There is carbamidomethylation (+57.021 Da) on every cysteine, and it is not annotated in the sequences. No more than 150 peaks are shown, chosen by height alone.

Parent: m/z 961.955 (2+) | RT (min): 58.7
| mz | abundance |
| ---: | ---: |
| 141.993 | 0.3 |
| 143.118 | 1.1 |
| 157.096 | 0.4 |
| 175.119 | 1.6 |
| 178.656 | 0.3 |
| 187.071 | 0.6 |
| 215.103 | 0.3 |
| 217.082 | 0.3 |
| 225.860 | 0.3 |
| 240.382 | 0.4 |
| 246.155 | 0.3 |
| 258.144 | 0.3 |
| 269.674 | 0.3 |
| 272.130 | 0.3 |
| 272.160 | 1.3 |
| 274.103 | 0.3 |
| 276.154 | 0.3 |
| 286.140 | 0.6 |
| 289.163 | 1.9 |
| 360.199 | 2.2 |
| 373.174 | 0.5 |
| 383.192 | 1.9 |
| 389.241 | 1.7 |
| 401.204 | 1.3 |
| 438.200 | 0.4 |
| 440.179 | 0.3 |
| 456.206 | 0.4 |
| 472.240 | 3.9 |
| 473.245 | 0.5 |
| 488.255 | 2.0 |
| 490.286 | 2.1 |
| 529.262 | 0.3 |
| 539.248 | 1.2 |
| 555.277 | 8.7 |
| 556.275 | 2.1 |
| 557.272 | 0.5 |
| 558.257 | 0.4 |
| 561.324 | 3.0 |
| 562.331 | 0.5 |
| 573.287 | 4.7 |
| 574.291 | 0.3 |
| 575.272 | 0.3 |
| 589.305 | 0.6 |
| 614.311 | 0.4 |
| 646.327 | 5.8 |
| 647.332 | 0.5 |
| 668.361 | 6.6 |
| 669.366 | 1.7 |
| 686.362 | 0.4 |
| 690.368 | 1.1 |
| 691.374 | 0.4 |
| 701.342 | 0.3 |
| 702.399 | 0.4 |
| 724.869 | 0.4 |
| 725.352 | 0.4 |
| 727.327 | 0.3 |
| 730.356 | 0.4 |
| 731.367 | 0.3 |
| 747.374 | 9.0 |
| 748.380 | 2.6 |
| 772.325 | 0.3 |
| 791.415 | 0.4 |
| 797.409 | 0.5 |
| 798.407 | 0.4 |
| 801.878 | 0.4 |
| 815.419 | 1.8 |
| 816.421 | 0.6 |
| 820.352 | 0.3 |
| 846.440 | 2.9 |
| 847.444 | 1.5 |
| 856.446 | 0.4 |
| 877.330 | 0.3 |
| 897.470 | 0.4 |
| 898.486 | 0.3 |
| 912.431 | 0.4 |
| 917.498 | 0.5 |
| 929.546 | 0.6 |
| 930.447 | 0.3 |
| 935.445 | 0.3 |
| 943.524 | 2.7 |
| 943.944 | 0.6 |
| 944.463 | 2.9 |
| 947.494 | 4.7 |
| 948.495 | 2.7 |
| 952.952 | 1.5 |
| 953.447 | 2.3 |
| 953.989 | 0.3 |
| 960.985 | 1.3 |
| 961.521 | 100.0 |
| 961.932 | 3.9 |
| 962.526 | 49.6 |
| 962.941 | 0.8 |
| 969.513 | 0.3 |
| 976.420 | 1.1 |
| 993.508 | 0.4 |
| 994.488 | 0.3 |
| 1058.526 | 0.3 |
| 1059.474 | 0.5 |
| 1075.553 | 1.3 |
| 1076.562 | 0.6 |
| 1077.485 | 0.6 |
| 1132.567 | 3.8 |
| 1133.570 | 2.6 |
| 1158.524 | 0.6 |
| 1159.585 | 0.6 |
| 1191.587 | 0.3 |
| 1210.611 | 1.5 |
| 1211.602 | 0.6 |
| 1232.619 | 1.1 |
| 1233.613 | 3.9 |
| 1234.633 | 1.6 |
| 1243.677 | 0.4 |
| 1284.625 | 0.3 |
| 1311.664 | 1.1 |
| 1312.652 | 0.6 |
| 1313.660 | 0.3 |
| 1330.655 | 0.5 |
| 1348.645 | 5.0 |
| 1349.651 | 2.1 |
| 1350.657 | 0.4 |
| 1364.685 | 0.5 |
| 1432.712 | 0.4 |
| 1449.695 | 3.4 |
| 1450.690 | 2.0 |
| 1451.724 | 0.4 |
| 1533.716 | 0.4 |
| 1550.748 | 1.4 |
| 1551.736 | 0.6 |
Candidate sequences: {"VGESTTS[Formyl]TGQTVTGTQANR": "90%"}
Chemical formula: C75H127N25O34; Order not fixed by the main ion series: none
Interpreted peaks:
m/z 157.10: b2
m/z 175.12: y1
m/z 187.07: internal GE
m/z 217.08: internal ES
m/z 258.14: a3
m/z 272.13: y2-NH3
m/z 274.10: internal GES
m/z 286.14: b3
m/z 289.16: y2
m/z 360.20: y3
m/z 373.17: b4
m/z 456.21: b5-H2O
m/z 488.26: y4
m/z 575.27: b6
m/z 589.31: y5
m/z 646.33: y6
m/z 647.33: y6 M+1
m/z 725.35: y14²⁺
m/z 730.36: y7-NH3
m/z 747.37: y7
m/z 748.38: y7 M+1
m/z 846.44: y8
m/z 847.44: y8 M+1
m/z 912.43: y18²⁺
m/z 947.49: y9
m/z 948.50: y9 M+1
m/z 952.95: precursor-H2O²⁺
m/z 953.45: precursor-NH3²⁺
m/z 976.42: b10
m/z 1058.53: y10-NH3
m/z 1059.47: b11-H2O
m/z 1075.55: y10
m/z 1076.56: y10 M+1
m/z 1077.49: b11
m/z 1132.57: y11
m/z 1133.57: y11 M+1
m/z 1158.52: b12-H2O
m/z 1233.61: y12
m/z 1330.66: y13-H2O
m/z 1348.65: y13
m/z 1349.65: y13 M+1
m/z 1350.66: y13 M+2
m/z 1449.70: y14
m/z 1450.69: y14 M+1
m/z 1533.72: y15-NH3
m/z 1550.75: y15

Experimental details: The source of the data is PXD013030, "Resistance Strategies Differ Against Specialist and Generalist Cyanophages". Recorded for this sample: organism: Synechococcus; treatment: cyanophage infection. Protease: trypsin. Fragmentation: HCD; instrument: Q Exactive.